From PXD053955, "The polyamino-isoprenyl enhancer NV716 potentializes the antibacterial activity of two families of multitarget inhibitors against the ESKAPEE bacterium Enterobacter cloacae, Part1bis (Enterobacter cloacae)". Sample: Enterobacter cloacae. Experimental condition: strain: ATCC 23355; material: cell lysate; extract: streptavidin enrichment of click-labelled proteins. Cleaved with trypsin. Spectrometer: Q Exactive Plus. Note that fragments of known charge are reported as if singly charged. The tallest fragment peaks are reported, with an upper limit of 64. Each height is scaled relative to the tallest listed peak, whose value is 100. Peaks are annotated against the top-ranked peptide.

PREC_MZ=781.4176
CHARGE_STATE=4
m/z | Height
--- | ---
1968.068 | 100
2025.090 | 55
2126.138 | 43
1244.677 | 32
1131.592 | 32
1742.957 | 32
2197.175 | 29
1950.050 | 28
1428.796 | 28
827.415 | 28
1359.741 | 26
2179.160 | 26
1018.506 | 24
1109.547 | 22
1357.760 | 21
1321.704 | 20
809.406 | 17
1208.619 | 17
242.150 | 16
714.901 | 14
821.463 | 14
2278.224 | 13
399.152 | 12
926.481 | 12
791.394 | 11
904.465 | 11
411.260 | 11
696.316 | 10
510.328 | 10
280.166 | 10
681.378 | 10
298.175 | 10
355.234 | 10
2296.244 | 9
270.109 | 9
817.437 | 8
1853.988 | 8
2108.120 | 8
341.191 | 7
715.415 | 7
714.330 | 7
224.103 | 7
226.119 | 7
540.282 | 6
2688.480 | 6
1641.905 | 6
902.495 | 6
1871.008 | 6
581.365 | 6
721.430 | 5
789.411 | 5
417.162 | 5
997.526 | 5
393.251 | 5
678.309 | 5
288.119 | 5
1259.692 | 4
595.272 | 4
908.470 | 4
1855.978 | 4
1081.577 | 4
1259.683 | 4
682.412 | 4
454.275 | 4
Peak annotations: 341.191 (y3) | 454.275 (y4) | 817.437 (y7) | 904.465 (y8) | 1018.506 (y9) | 1131.592 (y10) | 1244.677 (y11) | 1357.760 (y12) | 1428.796 (y13) | 714.901 (y13^2) | 1641.905 (y15) | 821.463 (y15^2) | 1742.957 (y16) | 1871.008 (y17) | 1968.068 (y18) | 2025.090 (y19) | 2126.138 (y20) | 2197.175 (y21) | 2296.244 (y22) | 288.119 (b3) | 417.162 (b4) | 714.330 (b7) | 827.415 (b8) | 926.481 (b9) | 997.526 (b10) | 1853.988 (y17-NH3) | 1950.050 (y18-H2O) | 2108.120 (y20-H2O) | 2179.160 (y21-H2O) | 2278.224 (y22-H2O) | 2688.480 (y26-H2O) | 270.109 (b3-H2O) | 399.152 (b4-H2O) | 595.272 (b6-H2O) | 696.316 (b7-H2O) | 809.406 (b8-H2O) | 908.470 (b9-H2O) | 226.119 (internal PQ) | 280.166 (internal PVT-H2O) | 298.175 (internal PVT) | 411.260 (internal PVTL) | 510.328 (internal PVTLV) | 581.365 (internal PVTLVA)
Candidate peptides:
1. ESAEPVTLVATGPQTNVALLLNSHPELHGK, 0.99
Mods: none; Matched intensity: 79%; Bond coverage: 20 of 29; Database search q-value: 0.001; From protein: Pyrimidine-specific ribonucleoside hydrolase RihA (rihA, A0A7H8UMV0); Residues: 114-143; Precursor neutral mass: 3121.641 Da